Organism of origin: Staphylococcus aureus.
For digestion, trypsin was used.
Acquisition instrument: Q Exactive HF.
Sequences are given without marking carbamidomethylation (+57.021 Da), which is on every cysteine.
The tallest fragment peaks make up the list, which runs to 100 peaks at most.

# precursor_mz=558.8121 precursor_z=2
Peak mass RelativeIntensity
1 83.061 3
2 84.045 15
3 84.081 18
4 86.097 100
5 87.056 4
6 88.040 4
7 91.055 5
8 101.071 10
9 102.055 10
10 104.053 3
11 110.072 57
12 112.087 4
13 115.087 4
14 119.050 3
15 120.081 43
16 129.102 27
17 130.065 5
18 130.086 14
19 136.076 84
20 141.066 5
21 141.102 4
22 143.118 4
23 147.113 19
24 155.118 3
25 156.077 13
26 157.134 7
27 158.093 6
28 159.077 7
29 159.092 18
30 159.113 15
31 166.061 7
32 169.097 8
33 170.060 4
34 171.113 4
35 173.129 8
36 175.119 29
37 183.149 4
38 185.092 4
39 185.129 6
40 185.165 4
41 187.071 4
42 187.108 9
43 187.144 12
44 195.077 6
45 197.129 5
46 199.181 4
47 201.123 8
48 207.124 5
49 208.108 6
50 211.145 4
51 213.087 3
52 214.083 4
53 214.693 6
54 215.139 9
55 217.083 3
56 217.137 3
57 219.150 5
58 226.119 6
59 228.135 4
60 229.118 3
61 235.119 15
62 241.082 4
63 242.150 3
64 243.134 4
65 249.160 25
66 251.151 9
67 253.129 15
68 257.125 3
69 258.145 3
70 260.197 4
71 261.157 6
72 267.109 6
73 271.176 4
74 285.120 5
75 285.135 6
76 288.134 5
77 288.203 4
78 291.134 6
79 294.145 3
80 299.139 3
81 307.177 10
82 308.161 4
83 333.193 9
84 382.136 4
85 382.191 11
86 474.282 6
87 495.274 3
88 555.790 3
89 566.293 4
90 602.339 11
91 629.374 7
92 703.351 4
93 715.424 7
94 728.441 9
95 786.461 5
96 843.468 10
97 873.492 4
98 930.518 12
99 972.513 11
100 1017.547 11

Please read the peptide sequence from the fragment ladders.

The precursor, m/z 558.8121 with charge state 2+, has neutral mass 1115.610 Da.

Start at 19.018 (water plus a proton) and follow the y series from the C-terminus:
y1 175.119: +156.101 = R
y2 288.203: +113.084 = L/I
y3 474.282: +186.079 = W
y4 602.339: +128.057 = Q
y5 715.424: +113.085 = L/I
y6 786.461: +71.037 = A
y7 873.492: +87.031 = S
y8 930.518: +57.026 = G
y9 1017.547: +87.029 = S
Subtracting the last y ion from MH+: 99.07 = V

The match is VSGSAIQWLR (calculated mass 1115.609 Da). The ladders do not distinguish L from I.

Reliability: very strong
What each peak is:
84.045: immonium Q-NH3
86.097: immonium L/I
101.071: immonium Q
112.087: immonium R-NH3
158.093: y1-NH3
159.092: immonium W
159.113: a2
169.097: b2-H2O
175.119: y1
187.108: b2
226.119: b3-H2O
271.176: y2-NH3
288.203: y2
474.282: y3
602.339: y4
715.424: y5
786.461: y6
873.492: y7
930.518: y8
1017.547: y9